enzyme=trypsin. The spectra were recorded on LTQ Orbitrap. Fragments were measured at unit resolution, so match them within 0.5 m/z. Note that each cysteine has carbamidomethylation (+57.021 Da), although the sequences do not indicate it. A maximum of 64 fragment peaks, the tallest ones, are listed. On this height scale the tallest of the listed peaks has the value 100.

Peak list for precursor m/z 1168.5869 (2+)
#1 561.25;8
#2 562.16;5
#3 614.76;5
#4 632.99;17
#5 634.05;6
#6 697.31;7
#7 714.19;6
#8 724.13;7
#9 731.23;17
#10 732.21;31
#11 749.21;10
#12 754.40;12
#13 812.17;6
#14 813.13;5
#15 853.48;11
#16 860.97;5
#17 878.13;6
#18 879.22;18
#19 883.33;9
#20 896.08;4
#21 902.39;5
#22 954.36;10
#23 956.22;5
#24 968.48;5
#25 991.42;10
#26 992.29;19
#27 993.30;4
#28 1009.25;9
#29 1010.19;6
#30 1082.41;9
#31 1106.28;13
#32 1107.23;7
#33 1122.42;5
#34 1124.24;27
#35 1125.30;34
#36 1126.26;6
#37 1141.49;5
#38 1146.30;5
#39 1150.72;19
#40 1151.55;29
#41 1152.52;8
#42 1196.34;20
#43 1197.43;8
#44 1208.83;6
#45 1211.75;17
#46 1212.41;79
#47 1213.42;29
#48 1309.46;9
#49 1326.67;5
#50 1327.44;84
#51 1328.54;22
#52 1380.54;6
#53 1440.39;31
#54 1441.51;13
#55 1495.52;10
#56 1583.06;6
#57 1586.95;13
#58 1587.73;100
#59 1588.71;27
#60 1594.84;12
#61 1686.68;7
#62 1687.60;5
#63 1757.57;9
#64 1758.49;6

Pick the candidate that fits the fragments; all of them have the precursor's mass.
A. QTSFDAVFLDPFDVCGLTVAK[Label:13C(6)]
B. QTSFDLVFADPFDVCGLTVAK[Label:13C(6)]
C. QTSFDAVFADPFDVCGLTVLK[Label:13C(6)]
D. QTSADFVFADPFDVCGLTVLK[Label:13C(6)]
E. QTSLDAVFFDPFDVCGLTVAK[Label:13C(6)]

Choice A, QTSFDAVFLDPFDVCGLTVAK[Label:13C(6)]. Matched fragment ions of the b and y series: 15 for A, 11 for B, 11 for C, 10 for D and 12 for E.

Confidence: confident
Explained peaks: 632.99 is b6-NH3, 634.05 is b6-NH3 isotope, 731.23 is b7-H2O, 732.21 is b7-NH3, 749.21 is b7, 754.40 is y7, 853.48 is y8, 878.13 is b8-H2O, 879.22 is b8-NH3 or y16^2+, 896.08 is b8, 968.48 is y9, 991.42 is b9-H2O, 992.29 is b9-NH3, 993.30 is b9-NH3 isotope, 1009.25 is b9, 1010.19 is b9 isotope, 1106.28 is b10-H2O, 1124.24 is b10, 1212.41 is y11, 1213.42 is y11 isotope, 1309.46 is y12-H2O, 1327.44 is y12, 1328.54 is y12 isotope, 1440.39 is y13, 1441.51 is y13 isotope, 1587.73 is y14, 1588.71 is y14 isotope, 1686.68 is y15, 1687.60 is y15 isotope, 1757.57 is y16, 1758.49 is y16 isotope